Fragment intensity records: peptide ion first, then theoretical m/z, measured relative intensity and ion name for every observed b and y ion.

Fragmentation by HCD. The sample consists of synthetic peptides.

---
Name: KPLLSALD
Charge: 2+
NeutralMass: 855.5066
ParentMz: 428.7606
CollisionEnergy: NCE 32
peakList:
  - [134.045, 45, "y1"]
  - [226.155, 7, "b2"]
  - [247.129, 12, "y2"]
  - [339.239, 9, "b3"]
  - [452.323, 10, "b4"]
  - [539.355, 8, "b5"]
  - [610.392, 100, "b6"]
  - [723.476, 14, "b7"]

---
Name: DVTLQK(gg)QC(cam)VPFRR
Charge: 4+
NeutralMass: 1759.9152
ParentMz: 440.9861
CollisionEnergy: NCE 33
peakList:
  - [175.119, 13, "y1"]
  - [215.103, 17, "b2"]
  - [288.174, 8, "y4++"]
  - [316.150, 3, "b3"]
  - [337.708, 4, "y5++"]
  - [402.217, 1, "y8+++"]
  - [417.724, 21, "y6++"]
  - [444.903, 2, "y9+++"]
  - [464.248, 3, "b7++"]
  - [481.753, 35, "y7++"]
  - [482.598, 6, "y10+++"]
  - [516.281, 5, "y11+++"]
  - [575.341, 10, "y4"]
  - [602.822, 56, "y8++"]
  - [666.851, 100, "y9++"]
  - [723.393, 13, "y10++"]

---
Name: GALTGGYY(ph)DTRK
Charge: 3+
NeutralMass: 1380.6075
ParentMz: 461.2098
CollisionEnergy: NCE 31
peakList:
  - [129.066, 12, "b2"]
  - [147.113, 11, "y1"]
  - [202.634, 6, "y3++"]
  - [242.150, 8, "b3"]
  - [303.214, 3, "y2"]
  - [343.198, 4, "b4"]
  - [381.663, 7, "y5++"]
  - [404.262, 22, "y3"]
  - [463.194, 30, "y6++"]
  - [491.705, 49, "y7++"]
  - [519.289, 14, "y4"]
  - [520.216, 100, "y8++"]
  - [570.740, 70, "y9++"]
  - [627.282, 8, "y10++"]
  - [762.318, 28, "y5"]
  - [925.382, 8, "y6"]
  - [982.403, 11, "y7"]
  - [1039.424, 14, "y8"]
  - [1140.472, 3, "y9"]

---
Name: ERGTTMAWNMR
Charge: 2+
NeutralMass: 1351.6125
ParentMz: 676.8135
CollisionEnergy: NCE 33
peakList:
  - [175.119, 5, "y1"]
  - [286.151, 2, "b2"]
  - [606.282, 2, "y4"]
  - [612.292, 11, "y10++"]
  - [677.319, 100, "y5"]
  - [747.345, 3, "b7"]
  - [808.359, 2, "y6"]
  - [909.407, 2, "y7"]
  - [933.425, 2, "b8"]
  - [1010.455, 1, "y8"]
  - [1047.468, 2, "b9"]
  - [1067.476, 5, "y9"]
  - [1178.508, 1, "b10"]

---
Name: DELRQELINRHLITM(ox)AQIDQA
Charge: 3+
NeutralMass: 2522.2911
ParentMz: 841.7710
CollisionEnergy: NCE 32
peakList:
  - [218.114, 32, "y2"]
  - [245.077, 12, "b2"]
  - [333.140, 17, "y3"]
  - [634.341, 18, "b10++"]
  - [645.320, 9, "y6"]
  - [702.871, 50, "b11++"]
  - [759.413, 68, "b12++"]
  - [771.363, 18, "b6"]
  - [815.955, 77, "b13++"]
  - [866.479, 33, "b14++"]
  - [884.447, 12, "b7"]
  - [939.996, 33, "b15++"]
  - [975.515, 64, "b16++"]
  - [1039.544, 100, "b17++"]
  - [1096.086, 26, "b18++"]
  - [1153.600, 47, "b19++"]

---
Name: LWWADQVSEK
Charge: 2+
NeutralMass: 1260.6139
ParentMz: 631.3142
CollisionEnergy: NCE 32
peakList:
  - [147.113, 4, "y1"]
  - [276.155, 2, "y2"]
  - [300.171, 42, "b2"]
  - [363.187, 17, "y3"]
  - [462.256, 8, "y4"]
  - [481.733, 1, "y8++"]
  - [486.250, 3, "b3"]
  - [557.287, 2, "b4"]
  - [574.772, 1, "y9++"]
  - [590.314, 11, "y5"]
  - [705.341, 18, "y6"]
  - [776.378, 43, "y7"]
  - [962.458, 100, "y8"]
  - [1148.537, 5, "y9"]

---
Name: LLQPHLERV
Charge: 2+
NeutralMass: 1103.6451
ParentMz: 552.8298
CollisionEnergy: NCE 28
peakList:
  - [227.175, 14, "b2"]
  - [274.187, 1, "y2"]
  - [327.190, 7, "y5++"]
  - [355.234, 13, "b3"]
  - [375.716, 23, "y6++"]
  - [403.230, 3, "y3"]
  - [439.746, 11, "y7++"]
  - [494.290, 2, "b8++"]
  - [496.288, 7, "y8++"]
  - [516.314, 5, "y4"]
  - [653.373, 5, "y5"]
  - [750.426, 100, "y6"]
  - [878.484, 15, "y7"]
  - [991.568, 1, "y8"]

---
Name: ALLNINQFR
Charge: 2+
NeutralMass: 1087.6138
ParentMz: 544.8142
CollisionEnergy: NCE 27
peakList:
  - [175.119, 8, "y1"]
  - [185.128, 71, "b2"]
  - [298.213, 17, "b3"]
  - [322.187, 12, "y2"]
  - [339.190, 1, "y5++"]
  - [396.212, 4, "y6++"]
  - [412.255, 16, "b4"]
  - [450.246, 12, "y3"]
  - [452.754, 39, "y7++"]
  - [509.296, 6, "y8++"]
  - [525.340, 7, "b5"]
  - [564.289, 75, "y4"]
  - [677.373, 46, "y5"]
  - [767.441, 1, "b7"]
  - [791.416, 100, "y6"]
  - [904.500, 63, "y7"]

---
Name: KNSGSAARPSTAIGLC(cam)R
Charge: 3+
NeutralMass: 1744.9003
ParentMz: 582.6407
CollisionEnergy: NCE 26
peakList:
  - [175.119, 2, "y1"]
  - [243.145, 3, "b2"]
  - [386.707, 4, "b8++"]
  - [505.255, 3, "y4"]
  - [529.273, 1, "b11++"]
  - [601.327, 2, "y11++"]
  - [618.339, 1, "y5"]
  - [621.333, 1, "b13++"]
  - [636.846, 5, "y12++"]
  - [680.362, 4, "y13++"]
  - [706.386, 1, "b15++"]
  - [708.872, 16, "y14++"]
  - [752.388, 50, "y15++"]
  - [809.410, 100, "y16++"]
  - [974.509, 3, "y9"]

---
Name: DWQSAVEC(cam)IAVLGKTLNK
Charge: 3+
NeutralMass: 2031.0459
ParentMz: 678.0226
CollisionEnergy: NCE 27
peakList:
  - [147.113, 2, "y1"]
  - [261.156, 3, "y2"]
  - [302.114, 41, "b2"]
  - [430.172, 13, "b3"]
  - [472.300, 1, "y9++"]
  - [475.287, 3, "y4"]
  - [517.204, 5, "b4"]
  - [588.241, 2, "b5"]
  - [608.858, 5, "y11++"]
  - [660.404, 10, "y6"]
  - [673.379, 19, "y12++"]
  - [687.310, 2, "b6"]
  - [722.913, 28, "y13++"]
  - [758.432, 27, "y14++"]
  - [773.488, 9, "y7"]
  - [801.948, 100, "y15++"]
  - [865.977, 72, "y16++"]
  - [872.556, 4, "y8"]
  - [943.594, 7, "y9"]
  - [1056.678, 2, "y10"]
  - [1216.708, 1, "y11"]
  - [1345.751, 2, "y12"]

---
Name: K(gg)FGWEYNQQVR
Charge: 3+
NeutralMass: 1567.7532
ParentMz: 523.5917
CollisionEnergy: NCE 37
peakList:
  - [175.119, 56, "y1"]
  - [274.187, 34, "y2"]
  - [317.161, 3, "b4++"]
  - [390.214, 20, "b2"]
  - [402.246, 43, "y3"]
  - [447.235, 25, "b3"]
  - [530.305, 66, "y4"]
  - [633.314, 34, "b4"]
  - [644.347, 100, "y5"]
  - [762.357, 40, "b5"]
  - [807.411, 41, "y6"]
  - [925.420, 7, "b6"]
  - [936.453, 12, "y7"]